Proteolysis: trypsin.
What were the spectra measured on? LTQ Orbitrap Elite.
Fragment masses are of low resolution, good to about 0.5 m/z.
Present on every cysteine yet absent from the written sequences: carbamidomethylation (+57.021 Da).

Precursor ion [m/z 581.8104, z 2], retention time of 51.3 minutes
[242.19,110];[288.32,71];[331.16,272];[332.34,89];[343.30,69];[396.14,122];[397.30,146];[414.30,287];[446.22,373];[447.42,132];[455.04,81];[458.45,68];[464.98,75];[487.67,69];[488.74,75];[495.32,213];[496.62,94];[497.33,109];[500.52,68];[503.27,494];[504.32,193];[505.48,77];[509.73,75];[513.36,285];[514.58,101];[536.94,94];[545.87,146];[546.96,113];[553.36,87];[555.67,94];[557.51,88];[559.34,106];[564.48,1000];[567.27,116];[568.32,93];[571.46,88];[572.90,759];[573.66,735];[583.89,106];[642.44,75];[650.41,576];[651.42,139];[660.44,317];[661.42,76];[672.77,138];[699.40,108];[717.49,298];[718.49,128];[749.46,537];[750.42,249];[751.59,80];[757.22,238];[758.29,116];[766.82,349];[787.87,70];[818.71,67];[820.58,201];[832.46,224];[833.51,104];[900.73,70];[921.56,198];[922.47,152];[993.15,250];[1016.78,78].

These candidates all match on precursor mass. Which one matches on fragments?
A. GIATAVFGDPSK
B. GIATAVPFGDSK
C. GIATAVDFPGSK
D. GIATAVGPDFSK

The peptide is GIATAVFGDPSK (A). Matched b and y ions by option: 17 for A, 12 for B, 11 for C and 11 for D.

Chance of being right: 0.99
Assignments: b3 = 242.19, y3 = 331.16, b4 = 343.30, b5 = 414.30, y4 = 446.22, y4 isotope = 447.42, b6-H2O = 495.32, y5 = 503.27, y5 isotope = 504.32, b6 = 513.36, y11++ = 553.36, p-H2O++ = 572.90, b7-H2O = 642.44, y6 = 650.41, y6 isotope = 651.42, b7 = 660.44, b7 isotope = 661.42, b8-H2O = 699.40, b8 = 717.49, b8 isotope = 718.49, y7 = 749.46, y7 isotope = 750.42, y8 = 820.58, b9 = 832.46, b9 isotope = 833.51, y9 = 921.56